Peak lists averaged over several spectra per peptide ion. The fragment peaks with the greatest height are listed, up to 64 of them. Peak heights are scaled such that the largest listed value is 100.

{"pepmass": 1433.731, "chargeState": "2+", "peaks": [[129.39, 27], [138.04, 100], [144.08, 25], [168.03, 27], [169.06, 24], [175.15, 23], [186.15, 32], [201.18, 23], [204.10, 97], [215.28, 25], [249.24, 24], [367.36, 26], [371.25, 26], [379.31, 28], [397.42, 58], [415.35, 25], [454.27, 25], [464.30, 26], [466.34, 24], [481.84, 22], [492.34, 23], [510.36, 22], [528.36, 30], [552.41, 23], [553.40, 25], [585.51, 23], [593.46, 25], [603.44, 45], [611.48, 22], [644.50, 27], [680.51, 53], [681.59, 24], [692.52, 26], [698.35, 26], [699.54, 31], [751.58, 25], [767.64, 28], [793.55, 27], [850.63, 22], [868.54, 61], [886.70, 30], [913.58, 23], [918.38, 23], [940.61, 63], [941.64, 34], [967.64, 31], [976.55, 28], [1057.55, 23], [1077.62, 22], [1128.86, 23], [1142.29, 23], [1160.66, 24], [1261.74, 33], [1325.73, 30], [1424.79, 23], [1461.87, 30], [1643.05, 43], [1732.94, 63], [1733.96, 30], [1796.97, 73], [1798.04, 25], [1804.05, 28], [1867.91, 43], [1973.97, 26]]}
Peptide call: EALTLTSLGIAPQFVTFTHVTM[+15.9949]ESEK [99%]
Modified residues: oxidation on M22
Chemical formula: C128H204N30O42S
Monoisotopic mass: 2865.4470 Da
Explained intensity: 30%
Bonds covered: 13 of 25
Explained peaks:
ion	m/z
y4	492.34
y8	976.55
y9	1077.62
y11	1325.73
y12	1424.79
y14²⁺	850.63
y15	1796.97
y16	1867.91
b2	201.18
b4	415.35
b5	528.36
b9	886.70
b16	1643.05
b4-H2O	397.42
b5-H2O	510.36
b6-H2O	611.48
b7-H2O	698.35
b9-H2O	868.54
y15 13C	1798.04

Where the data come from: The analysed material came from Zea mays. Precursor fragmentation: HCD. Fragment m/z values are accurate only to about 0.5.